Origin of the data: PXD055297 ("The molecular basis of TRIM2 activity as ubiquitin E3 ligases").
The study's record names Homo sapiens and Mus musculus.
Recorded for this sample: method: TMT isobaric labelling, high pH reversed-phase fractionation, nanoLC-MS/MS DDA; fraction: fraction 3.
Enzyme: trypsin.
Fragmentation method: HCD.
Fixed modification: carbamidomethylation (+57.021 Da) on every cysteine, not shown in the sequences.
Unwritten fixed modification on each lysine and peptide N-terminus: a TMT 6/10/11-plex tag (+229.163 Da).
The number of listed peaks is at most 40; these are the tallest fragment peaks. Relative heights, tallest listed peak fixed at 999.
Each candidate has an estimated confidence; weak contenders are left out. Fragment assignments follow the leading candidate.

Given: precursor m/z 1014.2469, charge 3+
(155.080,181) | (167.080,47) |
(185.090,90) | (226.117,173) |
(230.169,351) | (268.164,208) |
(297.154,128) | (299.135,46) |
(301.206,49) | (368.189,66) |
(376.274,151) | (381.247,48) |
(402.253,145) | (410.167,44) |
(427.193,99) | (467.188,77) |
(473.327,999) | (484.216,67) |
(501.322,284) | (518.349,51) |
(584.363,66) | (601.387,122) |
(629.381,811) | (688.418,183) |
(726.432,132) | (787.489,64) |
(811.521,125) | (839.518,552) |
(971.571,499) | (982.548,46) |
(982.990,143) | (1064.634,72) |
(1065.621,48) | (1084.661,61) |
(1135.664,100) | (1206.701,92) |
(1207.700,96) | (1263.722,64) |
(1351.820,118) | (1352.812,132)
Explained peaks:
- internal-GP, 155.080
- internal-PS-18, 167.080
- internal-PS, 185.090
- internal-QP, 226.117
- cleaved tag, 230.169
- internal-PGL, 268.164
- internal-PQA, 297.154
- internal-PSN, 299.135
- b1, 301.206
- internal-PQAA, 368.189
- y1, 376.274
- internal-PGLL, 381.247
- b2, 402.253
- internal-PSNQ, 427.193
- y2, 473.327
- b3, 501.322
- y3-17, 584.363
- y3, 601.387
- b4, 629.381
- y4, 688.418
- b5, 726.432
- y5, 787.489
- a6, 811.521
- b6, 839.518
- y7, 971.571
- b8, 1064.634
- y8, 1084.661
- b9, 1135.664
- b10, 1206.701
- b10 M+1, 1207.700
- b11, 1263.722
- y11, 1351.820
- y11 M+1, 1352.812
Hits:
1. ATVQPLPQAAGPSNQPGLLPSVSQPK, probability 99%
Mods: only the fixed ones; Monoisotopic mass: 3039.7123 Da; Matched intensity: 93%; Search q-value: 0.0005; Protein match: AP2-associated protein kinase 1 (Aak1, Q3UHJ0); Residues: 394-419; Protein's organism: Mus musculus; Observed mass: 3039.719 Da